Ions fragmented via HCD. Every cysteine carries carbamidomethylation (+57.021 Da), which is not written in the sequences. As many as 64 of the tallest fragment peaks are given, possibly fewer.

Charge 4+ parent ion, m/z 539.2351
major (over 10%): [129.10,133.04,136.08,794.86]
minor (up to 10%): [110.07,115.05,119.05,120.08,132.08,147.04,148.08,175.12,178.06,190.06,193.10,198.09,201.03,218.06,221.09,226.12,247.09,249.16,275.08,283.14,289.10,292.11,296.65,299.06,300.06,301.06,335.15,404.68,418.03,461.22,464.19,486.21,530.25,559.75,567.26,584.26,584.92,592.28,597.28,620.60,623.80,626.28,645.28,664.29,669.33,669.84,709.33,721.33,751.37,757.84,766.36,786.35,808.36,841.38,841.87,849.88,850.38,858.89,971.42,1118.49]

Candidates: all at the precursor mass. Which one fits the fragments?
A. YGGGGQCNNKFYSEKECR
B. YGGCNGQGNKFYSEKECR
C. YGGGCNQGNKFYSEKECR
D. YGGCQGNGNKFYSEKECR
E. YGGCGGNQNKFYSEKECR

The answer is YGGCQGNGNKFYSEKECR, option D. Matched ions (b and y): 17 for A, 19 for B, 18 for C, 22 for D and 18 for E.

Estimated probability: 99%
Ion assignments: internal GG 115.05 | imm(F) 120.08 | imm(C(cam)) 133.04 | imm(Y) 136.08 | y1 175.12 | internal GC-CO 190.06 | a2 193.10 | internal GC 218.06 | b2 221.09 | internal GGC 275.08 | internal CQ 289.10 | y4++ 296.65 | y2 335.15 | y6++ 404.68 | y3 464.19 | y7++ 486.21 | y13+++ 530.25 | y8++ 559.75 | y4 592.28 | y9++ 623.80 | y15+++ 626.28 | y16+++ 645.28 | y17+++ 664.29 | y11++ 709.33 | y5 721.33 | y12-NH3++ 757.84 | y12++ 766.36 | y13-NH3++ 786.35 | y13++ 794.86 | y6 808.36 | y14-H2O++ 849.88 | y14-NH3++ 850.38 | y14++ 858.89 | y7 971.42 | y8 1118.49